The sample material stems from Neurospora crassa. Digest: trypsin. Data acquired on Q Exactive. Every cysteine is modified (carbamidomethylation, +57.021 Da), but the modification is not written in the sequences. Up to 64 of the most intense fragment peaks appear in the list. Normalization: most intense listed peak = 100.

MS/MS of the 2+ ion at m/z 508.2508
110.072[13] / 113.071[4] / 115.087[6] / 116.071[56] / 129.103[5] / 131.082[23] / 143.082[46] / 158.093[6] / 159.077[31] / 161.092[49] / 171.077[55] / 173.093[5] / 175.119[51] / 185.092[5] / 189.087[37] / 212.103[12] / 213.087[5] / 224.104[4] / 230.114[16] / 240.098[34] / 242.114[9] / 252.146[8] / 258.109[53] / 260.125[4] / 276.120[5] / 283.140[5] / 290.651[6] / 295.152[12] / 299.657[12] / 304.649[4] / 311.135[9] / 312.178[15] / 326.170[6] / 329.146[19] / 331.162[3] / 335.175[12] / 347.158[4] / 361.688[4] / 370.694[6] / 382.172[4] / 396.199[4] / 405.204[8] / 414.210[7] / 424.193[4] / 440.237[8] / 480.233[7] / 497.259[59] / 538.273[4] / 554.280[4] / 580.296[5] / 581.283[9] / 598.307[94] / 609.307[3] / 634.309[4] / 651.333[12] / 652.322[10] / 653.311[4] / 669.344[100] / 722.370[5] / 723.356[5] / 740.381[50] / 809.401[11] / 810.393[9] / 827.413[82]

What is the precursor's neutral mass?
The neutral mass is 1014.487 Da, from (m/z − 1.00728) × 2.

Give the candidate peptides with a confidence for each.
STSAATGQHR
Confidence: almost certain

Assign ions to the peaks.
669.344 (y6); 598.307 (y5); 827.413 (y8); 497.259 (y4); 171.077 (b2-H2O); 258.109 (b3-H2O); 175.119 (y1); 740.381 (y7); 161.092 (a2); 143.082 (internal-AA); 189.087 (b2); 159.077 (internal-SA); 131.082 (internal-SA-CO); 329.146 (b4-H2O); 230.114 (internal-SAA); 312.178 (y2); 110.072 (imm H); 335.175 (y6^2); 295.152 (y2-NH3); 212.103 (internal-SAA-H2O); 299.657 (y5^2); 651.333 (y6-H2O); 809.401 (y8-H2O); 652.322 (y6-NH3); 581.283 (y5-NH3); 242.114 (internal-TSA-H2O); 810.393 (y8-NH3); 405.204 (y8-H2O^2); 440.237 (y3); 480.233 (y4-NH3); 414.210 (y8^2); 370.694 (y7^2); 158.093 (y1-NH3); 326.170 (y6-H2O^2); 115.087 (internal-AA-CO); 290.651 (y5-H2O^2); 723.356 (y7-NH3); 173.093 (internal-AT); 580.296 (y5-H2O); 276.120 (b3); 722.370 (y7-H2O); 347.158 (b4); 361.688 (y7-H2O^2); 424.193 (internal-TGQH); 260.125 (internal-TSA); 331.162 (internal-TSAA)

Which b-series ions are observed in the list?
b2, b3 and b4.

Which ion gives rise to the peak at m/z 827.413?
The ion y8 gives the peak at m/z 827.413; it corresponds to the last 8 residues (SAATGQHR), charge 1+.

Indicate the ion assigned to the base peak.
Ion: y6. m/z: 669.344. Corresponds to the last 6 residues (ATGQHR), charge 1+.

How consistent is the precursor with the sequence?
Error +2.7 ppm vs. calculated m/z 508.2494.